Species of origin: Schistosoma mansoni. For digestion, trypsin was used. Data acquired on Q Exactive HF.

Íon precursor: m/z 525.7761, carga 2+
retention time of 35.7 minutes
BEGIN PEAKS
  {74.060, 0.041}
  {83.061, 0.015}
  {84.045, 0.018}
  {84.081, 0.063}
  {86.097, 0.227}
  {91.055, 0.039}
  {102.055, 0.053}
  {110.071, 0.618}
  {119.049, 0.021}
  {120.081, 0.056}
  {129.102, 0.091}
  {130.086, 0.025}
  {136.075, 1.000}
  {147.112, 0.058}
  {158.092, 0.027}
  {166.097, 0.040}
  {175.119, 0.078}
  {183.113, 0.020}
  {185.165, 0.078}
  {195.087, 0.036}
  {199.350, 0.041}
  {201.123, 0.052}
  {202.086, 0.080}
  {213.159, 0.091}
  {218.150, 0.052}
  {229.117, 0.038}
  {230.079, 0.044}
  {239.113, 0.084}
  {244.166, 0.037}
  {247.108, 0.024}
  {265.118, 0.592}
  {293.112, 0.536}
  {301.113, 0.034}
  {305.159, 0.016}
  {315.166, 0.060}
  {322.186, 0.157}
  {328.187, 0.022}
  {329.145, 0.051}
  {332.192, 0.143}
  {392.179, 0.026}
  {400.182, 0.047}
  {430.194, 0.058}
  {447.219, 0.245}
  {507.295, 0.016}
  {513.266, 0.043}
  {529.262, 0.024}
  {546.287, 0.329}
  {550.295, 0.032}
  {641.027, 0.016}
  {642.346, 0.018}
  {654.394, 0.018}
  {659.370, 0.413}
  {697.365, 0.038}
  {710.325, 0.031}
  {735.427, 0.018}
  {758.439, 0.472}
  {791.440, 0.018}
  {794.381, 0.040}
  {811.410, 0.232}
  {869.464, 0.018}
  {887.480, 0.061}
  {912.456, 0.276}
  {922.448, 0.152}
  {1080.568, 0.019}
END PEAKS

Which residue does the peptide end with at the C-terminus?
Lysine, symbol K.

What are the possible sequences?
1. YEVLVDNAK (very strong)

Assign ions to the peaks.
y1 147.112
y2 218.150
y3 332.192
y4 447.219
y5 546.287
y6 659.370
y7 758.439
y8 887.480
b2 293.112
b3 392.179
y1-H2O 129.102
y1-NH3 130.086
y2-NH3 201.123
y3-NH3 315.166
y4-NH3 430.194
y5-NH3 529.262
y6-NH3 642.346
y8-H2O 869.464
a2 265.118
internal-VL-CO 185.165
internal-VL 213.159
internal-EV 229.117
internal-DN 230.079
internal-DNA 301.113
internal-LVD 328.187
internal-VDN 329.145
internal-VDNA 400.182
immonium E-H2O 84.045
immonium K-NH3 84.081
immonium L/I 86.097
immonium E 102.055
immonium Y 136.075